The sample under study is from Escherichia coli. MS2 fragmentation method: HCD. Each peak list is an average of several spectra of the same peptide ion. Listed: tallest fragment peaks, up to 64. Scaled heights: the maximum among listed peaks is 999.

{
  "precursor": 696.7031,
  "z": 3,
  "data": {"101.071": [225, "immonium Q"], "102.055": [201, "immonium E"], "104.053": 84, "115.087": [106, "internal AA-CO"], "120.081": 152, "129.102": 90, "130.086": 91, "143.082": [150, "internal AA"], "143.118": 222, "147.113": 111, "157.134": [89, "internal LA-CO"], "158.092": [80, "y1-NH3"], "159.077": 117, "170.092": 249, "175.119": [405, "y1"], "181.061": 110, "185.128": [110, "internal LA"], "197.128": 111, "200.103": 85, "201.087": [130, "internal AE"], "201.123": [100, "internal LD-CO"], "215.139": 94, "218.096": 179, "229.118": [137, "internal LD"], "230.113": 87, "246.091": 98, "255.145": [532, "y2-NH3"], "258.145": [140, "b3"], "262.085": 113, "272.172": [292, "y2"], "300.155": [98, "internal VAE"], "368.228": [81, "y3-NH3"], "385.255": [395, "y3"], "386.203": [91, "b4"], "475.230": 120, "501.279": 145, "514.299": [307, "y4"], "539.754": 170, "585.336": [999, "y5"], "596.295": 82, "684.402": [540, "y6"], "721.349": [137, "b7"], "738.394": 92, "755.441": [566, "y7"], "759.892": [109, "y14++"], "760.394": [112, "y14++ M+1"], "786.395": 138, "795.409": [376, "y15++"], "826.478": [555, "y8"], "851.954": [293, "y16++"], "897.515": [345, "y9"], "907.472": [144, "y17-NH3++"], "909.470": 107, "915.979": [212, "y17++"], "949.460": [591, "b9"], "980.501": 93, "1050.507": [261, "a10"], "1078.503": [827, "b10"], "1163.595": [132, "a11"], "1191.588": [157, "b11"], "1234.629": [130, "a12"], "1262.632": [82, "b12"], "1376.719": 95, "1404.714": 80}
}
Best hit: SGIQLAELDELAAAVAELPR with a sodium ion in place of a proton (+21.982 Da); the site is not settled (prob. 99%)
Protein match: Pyridoxal phosphate homeostasis protein (yggS, P67080)
Residues: 138-157
Taxon: Escherichia coli